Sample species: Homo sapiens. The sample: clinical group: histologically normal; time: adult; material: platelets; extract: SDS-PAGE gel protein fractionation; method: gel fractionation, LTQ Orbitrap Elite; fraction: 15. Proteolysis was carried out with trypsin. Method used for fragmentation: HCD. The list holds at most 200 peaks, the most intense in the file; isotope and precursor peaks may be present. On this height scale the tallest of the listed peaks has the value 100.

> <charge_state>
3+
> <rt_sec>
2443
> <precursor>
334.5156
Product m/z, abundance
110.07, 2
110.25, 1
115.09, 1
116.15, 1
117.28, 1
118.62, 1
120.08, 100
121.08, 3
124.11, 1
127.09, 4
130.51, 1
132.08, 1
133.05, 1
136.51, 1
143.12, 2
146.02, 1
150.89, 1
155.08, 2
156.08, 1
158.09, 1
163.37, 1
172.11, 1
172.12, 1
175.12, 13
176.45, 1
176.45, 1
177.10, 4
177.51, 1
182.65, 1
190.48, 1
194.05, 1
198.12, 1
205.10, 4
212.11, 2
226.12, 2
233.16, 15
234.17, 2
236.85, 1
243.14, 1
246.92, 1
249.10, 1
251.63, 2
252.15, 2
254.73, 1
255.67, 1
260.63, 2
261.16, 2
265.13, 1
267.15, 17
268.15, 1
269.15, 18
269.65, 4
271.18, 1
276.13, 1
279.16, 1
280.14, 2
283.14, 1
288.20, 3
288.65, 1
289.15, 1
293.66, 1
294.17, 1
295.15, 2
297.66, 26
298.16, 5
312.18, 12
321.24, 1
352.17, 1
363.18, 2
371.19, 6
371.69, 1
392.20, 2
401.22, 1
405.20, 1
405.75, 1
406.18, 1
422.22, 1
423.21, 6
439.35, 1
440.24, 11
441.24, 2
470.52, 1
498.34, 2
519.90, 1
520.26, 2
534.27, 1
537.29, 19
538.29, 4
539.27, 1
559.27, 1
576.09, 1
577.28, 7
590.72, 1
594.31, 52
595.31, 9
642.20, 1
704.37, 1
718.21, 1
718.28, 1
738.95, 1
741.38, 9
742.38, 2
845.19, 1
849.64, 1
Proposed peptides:
1. LFFGPQHR 0.99
Modified residues: none
Formula: C48H68N14O10
Calculated monoisotopic mass: 1000.5243 Da
Precursor error: +0.7 ppm
Cleavages seen: 6 of 7
Protein's organism: Homo sapiens
Order not fixed by the main ion series: L1-F2
Fragment matches: 120.08 is immonium F; 594.31 is y5; 297.66 is y5^2; 537.29 is y4; 269.15 is y4^2; 233.16 is a2; 175.12 is y1; 312.18 is y2; 440.24 is y3; 595.31 is y5 13C; 741.38 is y6; 577.28 is y5-17; 371.19 is y6^2; 423.21 is y3-17; 298.16 is y5^2 13C; 205.10 is internal FG; 177.10 is internal FG-28; 269.65 is y4^2 13C; 127.09 is internal GP-28; 538.29 is y4 13C; 121.08 is immonium F 13C; 295.15 is y2-17; 155.08 is internal GP; 742.38 is y6 13C; 110.07 is immonium H; 520.26 is y4-17; 226.12 is internal PQ; 212.11 is y3-17^2; 441.24 is y3 13C; 261.16 is b2; 363.18 is internal PQH; 260.63 is y4-17^2; 234.17 is a2 13C; 283.14 is internal GPQ; 422.22 is y3-18; 289.15 is y5-17^2; 294.17 is y2-18; 371.69 is y6^2 13C; 158.09 is y1-17; 352.17 is internal FFG; 198.12 is internal PQ-28